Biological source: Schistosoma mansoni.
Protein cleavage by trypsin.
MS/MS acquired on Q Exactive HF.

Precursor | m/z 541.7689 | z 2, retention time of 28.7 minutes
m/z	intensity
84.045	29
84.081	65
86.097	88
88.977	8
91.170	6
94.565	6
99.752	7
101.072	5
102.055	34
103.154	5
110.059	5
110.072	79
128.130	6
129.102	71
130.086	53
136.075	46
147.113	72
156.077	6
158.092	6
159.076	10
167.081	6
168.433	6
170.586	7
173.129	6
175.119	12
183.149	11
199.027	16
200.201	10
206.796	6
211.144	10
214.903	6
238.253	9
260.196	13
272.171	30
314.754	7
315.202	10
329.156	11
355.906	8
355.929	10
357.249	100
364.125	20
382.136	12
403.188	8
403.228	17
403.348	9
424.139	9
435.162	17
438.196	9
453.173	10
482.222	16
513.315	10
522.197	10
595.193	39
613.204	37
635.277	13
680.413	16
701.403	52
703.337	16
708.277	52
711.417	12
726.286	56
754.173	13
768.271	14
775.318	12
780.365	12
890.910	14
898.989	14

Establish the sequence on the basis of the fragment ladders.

A neutral mass of 1081.523 Da follows from the precursor at m/z 541.7689 with charge 2+.

y ions in order from the C-terminus, measured from water plus a proton (19.018):
y1 147.113: +128.095 = K
y2 260.196: +113.083 = L/I
y3 357.249: +97.053 = P
y 701.403: +344.154 = a stretch that the mass alone does not identify
From: last y ion; to: whole peptide (MH+); difference: 381.13 = a stretch that the mass alone does not identify

The b ladder begins at 1.007 (a proton) and is read from the N-terminus:
b 382.136: +381.129 = a stretch that the mass alone does not identify
b 453.173: +71.037 = A
b 613.204: +160.031 = C(+57.02)
b 726.286: +113.082 = L/I
From the last b ion to the whole peptide (MH+, less water): 338.23 = a stretch that the mass alone does not identify

These singly charged ions give only part of the sequence: [381.129]AC(cam)LPLK. Any L could be I.

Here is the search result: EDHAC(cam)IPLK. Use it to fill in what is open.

381.129 Da is EDH, whose residues add up to 381.128.
The peptide's calculated mass is 1081.523 Da.

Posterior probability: 99%
Peak labels: {"immonium E-H2O": 84.045, "immonium K-NH3": 84.081, "immonium L/I": 86.097, "a1": 102.055, "immonium H": 110.072, "y1-H2O": 129.102, "y1-NH3": 130.086, "y1": 147.113, "IP-CO internal": 183.149, "IP internal": 211.144, "y2": 260.196, "y3": 357.249, "b3-H2O": 364.125, "b3": 382.136, "b4-H2O": 435.162, "b4": 453.173, "HAC(cam)I internal": 482.222, "b5-H2O": 595.193, "b5": 613.204, "y6": 701.403, "b6-H2O": 708.277, "b6": 726.286}